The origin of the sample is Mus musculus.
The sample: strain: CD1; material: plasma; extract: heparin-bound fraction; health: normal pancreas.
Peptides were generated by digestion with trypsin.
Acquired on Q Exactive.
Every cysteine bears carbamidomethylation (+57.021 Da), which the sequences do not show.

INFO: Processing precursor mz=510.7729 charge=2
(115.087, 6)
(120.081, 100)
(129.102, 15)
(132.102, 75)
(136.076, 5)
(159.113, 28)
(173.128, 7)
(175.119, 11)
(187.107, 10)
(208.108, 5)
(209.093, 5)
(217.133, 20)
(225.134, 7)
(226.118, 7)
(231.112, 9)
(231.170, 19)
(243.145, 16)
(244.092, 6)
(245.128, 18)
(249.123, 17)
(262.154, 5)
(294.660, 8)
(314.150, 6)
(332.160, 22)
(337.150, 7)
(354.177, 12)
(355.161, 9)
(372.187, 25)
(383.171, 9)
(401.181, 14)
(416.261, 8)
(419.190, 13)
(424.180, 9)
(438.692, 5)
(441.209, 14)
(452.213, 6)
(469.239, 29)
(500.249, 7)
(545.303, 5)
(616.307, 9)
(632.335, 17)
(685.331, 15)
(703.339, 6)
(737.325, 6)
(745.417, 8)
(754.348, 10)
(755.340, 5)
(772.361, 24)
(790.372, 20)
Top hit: KNEPFSSVL, 0.99
Mods: none
Molecular formula: C46H73N11O15
Theoretical neutral mass: 1019.5288 Da
Mass error: +2.4 ppm
Share of listed intensity explained: 70%
Cleavages seen: 7 of 8
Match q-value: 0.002
Measured neutral mass: 1019.531 Da
Peptide ends: one end was not made by the enzyme
Annotation: 132.102 (y1) | 231.170 (y2) | 243.145 (b2) | 372.187 (b3) | 469.239 (b4) | 616.307 (b5) | 703.339 (b6) | 790.372 (b7) | 225.134 (b2-H2O) | 226.118 (b2-NH3) | 354.177 (b3-H2O) | 355.161 (b3-NH3) | 452.213 (b4-NH3) | 685.331 (b6-H2O) | 772.361 (b7-H2O) | 159.113 (internal SV-CO) | 187.107 (internal SV) | 217.133 (internal PF-CO) | 244.092 (internal NE) | 245.128 (internal PF) | 314.150 (internal PFS-H2O) | 332.160 (internal PFS) | 419.190 (internal PFSS) | 120.081 (imm. F)